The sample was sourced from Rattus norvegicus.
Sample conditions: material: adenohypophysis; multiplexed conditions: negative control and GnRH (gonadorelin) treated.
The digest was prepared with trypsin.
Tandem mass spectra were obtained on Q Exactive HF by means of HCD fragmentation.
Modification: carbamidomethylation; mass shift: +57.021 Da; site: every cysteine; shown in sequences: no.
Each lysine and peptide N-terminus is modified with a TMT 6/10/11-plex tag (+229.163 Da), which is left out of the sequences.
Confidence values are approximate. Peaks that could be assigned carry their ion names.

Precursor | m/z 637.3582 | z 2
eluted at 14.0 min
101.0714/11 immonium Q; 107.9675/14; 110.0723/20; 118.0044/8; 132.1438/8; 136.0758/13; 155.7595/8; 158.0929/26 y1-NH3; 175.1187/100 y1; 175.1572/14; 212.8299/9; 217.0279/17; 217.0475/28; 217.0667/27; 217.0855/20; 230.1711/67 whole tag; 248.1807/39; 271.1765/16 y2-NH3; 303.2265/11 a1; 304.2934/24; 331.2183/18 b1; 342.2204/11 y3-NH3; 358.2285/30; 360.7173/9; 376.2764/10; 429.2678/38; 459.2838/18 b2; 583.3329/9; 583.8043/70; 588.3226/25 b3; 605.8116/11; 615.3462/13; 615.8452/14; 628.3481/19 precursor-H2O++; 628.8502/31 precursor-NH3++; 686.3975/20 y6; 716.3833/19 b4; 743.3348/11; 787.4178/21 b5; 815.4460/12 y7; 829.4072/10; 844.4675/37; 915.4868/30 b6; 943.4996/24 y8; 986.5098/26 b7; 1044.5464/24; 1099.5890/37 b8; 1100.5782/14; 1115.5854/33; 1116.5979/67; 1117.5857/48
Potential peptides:
1. TQEQAQALR: firm
Mods: only the fixed ones; Calculated monoisotopic mass: 1272.6989 Da; Error: +2.3 ppm; Bonds covered: 8 of 8; Protein's organism: Rattus norvegicus; Order not shown by the fragments: none